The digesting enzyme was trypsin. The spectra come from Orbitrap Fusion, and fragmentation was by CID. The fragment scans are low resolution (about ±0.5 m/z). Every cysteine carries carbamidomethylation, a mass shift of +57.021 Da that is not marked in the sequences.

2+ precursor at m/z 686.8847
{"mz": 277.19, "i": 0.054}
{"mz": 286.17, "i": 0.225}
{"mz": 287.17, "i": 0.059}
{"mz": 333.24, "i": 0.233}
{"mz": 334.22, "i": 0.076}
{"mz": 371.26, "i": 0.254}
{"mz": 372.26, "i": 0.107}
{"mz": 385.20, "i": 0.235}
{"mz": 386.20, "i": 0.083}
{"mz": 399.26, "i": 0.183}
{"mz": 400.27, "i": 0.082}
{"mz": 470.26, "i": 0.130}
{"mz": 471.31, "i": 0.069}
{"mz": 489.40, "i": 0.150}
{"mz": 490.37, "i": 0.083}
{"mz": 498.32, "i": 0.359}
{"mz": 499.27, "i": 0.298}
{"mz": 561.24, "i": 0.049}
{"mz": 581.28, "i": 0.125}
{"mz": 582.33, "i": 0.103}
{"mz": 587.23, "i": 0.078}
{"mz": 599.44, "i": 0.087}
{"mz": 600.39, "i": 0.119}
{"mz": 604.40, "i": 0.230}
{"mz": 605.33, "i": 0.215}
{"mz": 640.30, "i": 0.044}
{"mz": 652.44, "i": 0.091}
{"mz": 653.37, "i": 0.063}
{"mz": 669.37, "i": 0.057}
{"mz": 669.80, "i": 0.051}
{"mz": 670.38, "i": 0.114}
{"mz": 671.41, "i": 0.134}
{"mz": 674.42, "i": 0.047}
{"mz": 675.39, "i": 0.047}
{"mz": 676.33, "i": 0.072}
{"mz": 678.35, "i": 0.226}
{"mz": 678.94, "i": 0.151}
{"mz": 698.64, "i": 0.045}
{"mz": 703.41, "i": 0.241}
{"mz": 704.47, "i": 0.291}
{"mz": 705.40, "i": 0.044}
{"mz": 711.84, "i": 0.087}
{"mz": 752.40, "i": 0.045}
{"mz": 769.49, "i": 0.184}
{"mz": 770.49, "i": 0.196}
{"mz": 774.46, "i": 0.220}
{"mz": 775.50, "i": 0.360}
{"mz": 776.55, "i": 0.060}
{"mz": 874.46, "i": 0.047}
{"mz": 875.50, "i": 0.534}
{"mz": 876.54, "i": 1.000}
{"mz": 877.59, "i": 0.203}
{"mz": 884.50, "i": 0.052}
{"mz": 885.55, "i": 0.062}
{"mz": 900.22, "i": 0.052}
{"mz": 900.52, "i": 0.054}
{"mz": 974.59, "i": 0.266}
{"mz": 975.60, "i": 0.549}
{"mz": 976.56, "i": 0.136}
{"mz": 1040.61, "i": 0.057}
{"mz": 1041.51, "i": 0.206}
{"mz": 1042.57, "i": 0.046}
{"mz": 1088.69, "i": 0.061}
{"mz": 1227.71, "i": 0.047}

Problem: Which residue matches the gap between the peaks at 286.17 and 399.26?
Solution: The step is 113.09; leucine or isoleucine (L/I) has residue mass 113.08 and matches it.

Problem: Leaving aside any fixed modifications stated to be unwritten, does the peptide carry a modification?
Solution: Negative.

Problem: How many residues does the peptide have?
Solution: Peptide length = 14 residues.

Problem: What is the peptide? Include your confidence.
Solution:
#1 IGDIVTAVDGVSVK [99%]

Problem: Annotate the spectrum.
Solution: 333.24 (y3), 489.40 (y5), 604.40 (y6), 703.41 (y7), 774.46 (y8), 875.50 (y9), 974.59 (y10), 286.17 (b3), 399.26 (b4), 498.32 (b5), 599.44 (b6), 670.38 (b7), 769.49 (b8), 884.50 (b9), 1040.61 (b11), 587.23 (y6-NH3), 581.28 (b6-H2O), 652.44 (b7-H2O), 752.40 (b8-NH3), 371.26 (a4), 470.26 (a5)

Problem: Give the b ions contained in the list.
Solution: b3, b4, b5, b6, b7, b8, b9 and b11.

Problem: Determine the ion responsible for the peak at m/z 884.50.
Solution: m/z: 884.50 | Ion: b9 | Description: the first 9 residues (IGDIVTAVD), charge 1+